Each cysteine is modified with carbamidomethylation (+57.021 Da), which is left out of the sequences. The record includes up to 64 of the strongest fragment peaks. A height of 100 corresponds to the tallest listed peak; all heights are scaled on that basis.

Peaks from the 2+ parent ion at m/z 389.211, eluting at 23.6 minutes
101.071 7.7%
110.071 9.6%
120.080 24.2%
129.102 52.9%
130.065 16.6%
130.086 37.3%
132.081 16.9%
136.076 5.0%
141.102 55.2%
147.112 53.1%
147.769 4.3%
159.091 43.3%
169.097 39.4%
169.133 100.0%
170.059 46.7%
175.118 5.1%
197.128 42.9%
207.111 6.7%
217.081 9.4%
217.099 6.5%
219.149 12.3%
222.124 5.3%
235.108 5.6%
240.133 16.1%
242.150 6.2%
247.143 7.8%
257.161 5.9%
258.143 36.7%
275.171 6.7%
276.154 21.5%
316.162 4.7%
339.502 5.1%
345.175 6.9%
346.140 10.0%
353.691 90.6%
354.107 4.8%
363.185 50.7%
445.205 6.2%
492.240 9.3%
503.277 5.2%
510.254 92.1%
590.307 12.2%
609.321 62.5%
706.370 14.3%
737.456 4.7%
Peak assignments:
F immonium 120.080
y1-18 129.102
y1-17 130.086
a2 141.102
y1 147.112
b2 169.097
PV-28 internal 169.133
PV internal 197.128
FS-28 internal 207.111
SE internal 217.081
VF-28 internal 219.149
FS internal 235.108
VF internal 247.143
y2-18 258.143
y2 276.154
y3-18 345.175
y6^2+ 353.691
y3 363.185
y4-18 492.240
y4 510.254
y5 609.321
y6 706.370
Top hit: APVFSEK
Confidence: 99%
PTMs: none
Formula: C36H56N8O11
Calculated mass: 776.4069 Da
Share of listed intensity explained: 77%
Bonds covered: 6 of 6
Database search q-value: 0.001
Precursor neutral mass: 776.407 Da

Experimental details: Digestion: trypsin. The instrument in this experiment was Q Exactive; ions were fragmented by HCD.